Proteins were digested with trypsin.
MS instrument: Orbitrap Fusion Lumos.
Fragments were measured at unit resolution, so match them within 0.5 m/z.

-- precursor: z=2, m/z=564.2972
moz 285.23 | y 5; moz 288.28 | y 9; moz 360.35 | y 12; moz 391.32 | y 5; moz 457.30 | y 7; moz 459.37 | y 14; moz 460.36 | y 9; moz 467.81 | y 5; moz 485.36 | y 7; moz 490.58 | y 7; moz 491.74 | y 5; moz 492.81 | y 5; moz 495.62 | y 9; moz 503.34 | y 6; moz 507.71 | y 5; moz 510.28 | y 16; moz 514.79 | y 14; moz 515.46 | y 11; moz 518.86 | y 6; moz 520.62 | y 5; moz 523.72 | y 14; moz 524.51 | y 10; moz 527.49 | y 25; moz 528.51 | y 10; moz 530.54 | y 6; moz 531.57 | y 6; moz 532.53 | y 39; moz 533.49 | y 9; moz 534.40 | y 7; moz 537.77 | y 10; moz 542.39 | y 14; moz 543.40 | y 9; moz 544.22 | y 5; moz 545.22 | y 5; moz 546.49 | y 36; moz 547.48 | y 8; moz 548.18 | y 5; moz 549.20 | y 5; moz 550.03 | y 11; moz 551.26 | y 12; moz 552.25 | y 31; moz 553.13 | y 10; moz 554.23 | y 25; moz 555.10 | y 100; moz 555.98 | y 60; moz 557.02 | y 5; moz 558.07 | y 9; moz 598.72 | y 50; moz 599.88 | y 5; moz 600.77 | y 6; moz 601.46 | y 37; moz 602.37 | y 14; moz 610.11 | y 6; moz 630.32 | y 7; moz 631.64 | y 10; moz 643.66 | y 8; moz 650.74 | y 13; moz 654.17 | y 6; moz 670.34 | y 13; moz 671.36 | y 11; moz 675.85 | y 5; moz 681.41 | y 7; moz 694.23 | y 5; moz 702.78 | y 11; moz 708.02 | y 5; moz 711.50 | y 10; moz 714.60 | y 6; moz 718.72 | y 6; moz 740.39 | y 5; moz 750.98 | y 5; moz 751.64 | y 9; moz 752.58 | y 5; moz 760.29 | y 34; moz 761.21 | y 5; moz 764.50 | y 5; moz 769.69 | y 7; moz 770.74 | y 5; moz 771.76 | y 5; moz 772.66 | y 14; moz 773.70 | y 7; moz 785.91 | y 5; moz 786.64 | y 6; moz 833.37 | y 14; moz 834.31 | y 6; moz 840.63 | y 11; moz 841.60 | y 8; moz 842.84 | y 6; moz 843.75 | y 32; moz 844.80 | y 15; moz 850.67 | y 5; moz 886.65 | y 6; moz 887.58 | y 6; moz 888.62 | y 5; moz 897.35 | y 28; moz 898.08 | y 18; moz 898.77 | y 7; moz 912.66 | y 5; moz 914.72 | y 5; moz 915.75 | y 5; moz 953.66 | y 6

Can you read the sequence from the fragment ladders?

The precursor sits at m/z 564.2972 with charge 2+, so the neutral mass is 1126.580 Da.

y series | from C-terminus | start H2O + H+ (19.018):
y2 288.28: +269.26 = a gap consistent with L/I + R
y4 530.54: +242.26 = a gap consistent with E + L/I, or K/Q + N
y5 643.66: +113.12 = L/I
y6 772.66: +129.00 = E
y7 843.75: +71.09 = A
The whole peptide (MH+) lies 283.84 above the last y ion, matching a gap consistent with F + H, or H + M(+15.99), or K/Q + R

b series (read from the N-terminus; start 1.007, a proton):
b2 285.23: +284.22 = a gap consistent with F + H, or H + M(+15.99), or K/Q + R
b4 485.36: +200.13 = a gap consistent with A + E, or C + P, or L/I + S, or T + V
b6 711.50: +226.14 = a gap consistent with E + P, or L/I + L/I
b7 840.63: +129.13 = E
b8 953.66: +113.03 = L/I
From the final b ion to the whole peptide (MH+ minus water): 155.92 = R

Between the cleavages of b 711.50 and y 530.54, by the precursor mass: 113.45 = L/I

From these steps alone: <gap 284.22>AELLELR. Any L could be I.

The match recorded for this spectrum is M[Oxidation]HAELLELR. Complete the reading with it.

284.22: M[Oxidation]H, 284.094 by calculation
Total: 1126.580 Da calculated, 1126.580 Da from the precursor.

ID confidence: 99%
Labelled peaks: 285.23: b2, 288.28: y2, 485.36: b4, 530.54: y4, 555.10: p-H2O²⁺, 643.66: y5, 711.50: b6, 772.66: y6, 773.70: y6 M+1, 840.63: b7, 843.75: y7, 844.80: y7 M+1, 953.66: b8